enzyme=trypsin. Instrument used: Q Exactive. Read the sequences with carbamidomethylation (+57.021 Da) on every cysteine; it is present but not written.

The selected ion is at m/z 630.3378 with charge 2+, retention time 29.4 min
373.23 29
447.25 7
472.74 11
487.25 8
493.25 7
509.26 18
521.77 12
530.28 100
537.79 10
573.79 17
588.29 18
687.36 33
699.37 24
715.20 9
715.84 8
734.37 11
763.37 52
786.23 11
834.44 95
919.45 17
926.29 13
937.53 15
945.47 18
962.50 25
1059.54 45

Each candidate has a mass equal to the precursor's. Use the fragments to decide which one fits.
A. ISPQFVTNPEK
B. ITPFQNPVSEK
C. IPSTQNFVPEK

ISPQFVTNPEK, choice A. The counts of b and y ions that match are 8 for A, 1 for B and 2 for C.

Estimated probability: 0.99
Peaks accounted for: y9++ at 530.28, y7+ at 834.44, y9+ at 1059.54, y6+ at 687.36, y8+ at 962.50, y5+ at 588.29, y8-NH3+ at 945.47, y10++ at 573.79, y9-NH3++ at 521.77, y8-H2O++ at 472.74, y4+ at 487.25